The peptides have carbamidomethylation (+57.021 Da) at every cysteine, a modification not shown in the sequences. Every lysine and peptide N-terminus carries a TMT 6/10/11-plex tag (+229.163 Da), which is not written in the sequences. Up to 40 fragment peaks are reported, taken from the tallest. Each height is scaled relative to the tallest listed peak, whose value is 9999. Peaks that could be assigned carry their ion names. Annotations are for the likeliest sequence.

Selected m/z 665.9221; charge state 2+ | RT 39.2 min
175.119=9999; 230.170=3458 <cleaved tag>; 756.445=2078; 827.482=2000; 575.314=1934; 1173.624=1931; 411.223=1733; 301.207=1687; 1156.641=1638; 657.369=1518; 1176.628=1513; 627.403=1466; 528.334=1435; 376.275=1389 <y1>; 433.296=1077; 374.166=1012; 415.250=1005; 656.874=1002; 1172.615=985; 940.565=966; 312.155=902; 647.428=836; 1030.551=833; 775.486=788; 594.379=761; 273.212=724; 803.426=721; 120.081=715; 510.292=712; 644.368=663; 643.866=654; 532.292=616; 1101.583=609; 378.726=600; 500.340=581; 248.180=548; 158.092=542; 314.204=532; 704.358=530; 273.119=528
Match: EELVAAIK (60%)

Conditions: Material from Oceanidesulfovibrio marinus was analysed. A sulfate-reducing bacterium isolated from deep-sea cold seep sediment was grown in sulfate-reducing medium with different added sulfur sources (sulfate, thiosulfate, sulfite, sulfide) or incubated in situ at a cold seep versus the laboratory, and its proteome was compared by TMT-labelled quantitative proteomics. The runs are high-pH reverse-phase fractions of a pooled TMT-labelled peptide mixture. Recorded for this sample: run type: fraction series; strain: CS1; material: cells. Protease for the digest: trypsin. Data were collected with HCD fragmentation on Q Exactive Plus.